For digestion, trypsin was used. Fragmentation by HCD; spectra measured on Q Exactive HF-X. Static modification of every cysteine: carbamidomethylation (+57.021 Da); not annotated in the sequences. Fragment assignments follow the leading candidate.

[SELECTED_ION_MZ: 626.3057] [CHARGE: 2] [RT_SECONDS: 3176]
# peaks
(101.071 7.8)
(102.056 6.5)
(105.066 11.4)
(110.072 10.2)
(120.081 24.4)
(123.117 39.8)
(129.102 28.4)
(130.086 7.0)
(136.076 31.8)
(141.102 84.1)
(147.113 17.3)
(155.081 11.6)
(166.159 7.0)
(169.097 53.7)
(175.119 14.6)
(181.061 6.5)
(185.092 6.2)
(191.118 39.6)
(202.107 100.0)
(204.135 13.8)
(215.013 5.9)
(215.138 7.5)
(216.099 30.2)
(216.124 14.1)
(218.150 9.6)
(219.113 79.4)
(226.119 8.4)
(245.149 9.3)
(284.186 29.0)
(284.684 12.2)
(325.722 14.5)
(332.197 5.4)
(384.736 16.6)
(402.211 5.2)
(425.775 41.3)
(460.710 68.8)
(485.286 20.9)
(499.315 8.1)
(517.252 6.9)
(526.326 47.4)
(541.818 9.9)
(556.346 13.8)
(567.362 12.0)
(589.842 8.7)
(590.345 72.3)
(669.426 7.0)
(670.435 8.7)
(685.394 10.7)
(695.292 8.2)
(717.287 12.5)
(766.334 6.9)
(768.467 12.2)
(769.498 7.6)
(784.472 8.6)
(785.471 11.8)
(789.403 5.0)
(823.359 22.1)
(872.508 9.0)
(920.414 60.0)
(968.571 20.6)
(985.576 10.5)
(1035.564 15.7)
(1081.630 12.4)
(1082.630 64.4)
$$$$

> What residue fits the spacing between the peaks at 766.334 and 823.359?
The distance between the peaks is 57.025, which fits the residue mass of glycine (G), 57.021.

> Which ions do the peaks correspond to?
120.081 immonium F, 129.102 y1-H2O, 130.086 y1-NH3, 147.113 y1, 191.118 a2, 204.135 y2, 216.099 AGS internal, 219.113 b2, 226.119 PGA internal, 332.197 b3, 460.710 y10^2+, 517.252 y11^2+, 766.334 y8, 823.359 y9, 920.414 y10

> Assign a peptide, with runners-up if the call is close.
1. AFLPGAGSMTN[Deamidated]GK (90%)